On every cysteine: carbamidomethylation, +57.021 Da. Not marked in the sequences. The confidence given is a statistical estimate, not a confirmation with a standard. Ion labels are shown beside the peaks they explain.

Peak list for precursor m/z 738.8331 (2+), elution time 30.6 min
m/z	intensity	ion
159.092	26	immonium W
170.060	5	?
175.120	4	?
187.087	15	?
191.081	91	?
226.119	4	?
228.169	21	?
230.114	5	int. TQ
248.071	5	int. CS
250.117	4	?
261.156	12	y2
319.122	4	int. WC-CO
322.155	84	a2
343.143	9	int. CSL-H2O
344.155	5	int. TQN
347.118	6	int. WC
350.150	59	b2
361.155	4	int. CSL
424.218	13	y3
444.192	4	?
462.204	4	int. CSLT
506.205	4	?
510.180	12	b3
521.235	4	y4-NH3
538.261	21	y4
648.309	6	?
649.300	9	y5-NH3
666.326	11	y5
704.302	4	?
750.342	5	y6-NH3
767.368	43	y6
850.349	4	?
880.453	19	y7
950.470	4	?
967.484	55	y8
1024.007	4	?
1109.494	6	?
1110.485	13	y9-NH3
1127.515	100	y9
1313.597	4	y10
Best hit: YWCSLTQNYNK, probability 0.99
Modified residues: only the fixed ones
Monoisotopic mass: 1475.6503 Da
Precursor mass error: +0.9 ppm
Bond coverage: 9 of 10
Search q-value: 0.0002
From protein: Binder of sperm protein homolog 1 (BSPH1, F7BI87)
Position in protein: 107-117
Organism: Equus caballus

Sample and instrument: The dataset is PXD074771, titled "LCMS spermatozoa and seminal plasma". The specimen is from Equus caballus. Recorded for this sample: material: spermatozoa (semen pellet). Digested with trypsin. Run on Q Exactive HF, fragmented with HCD.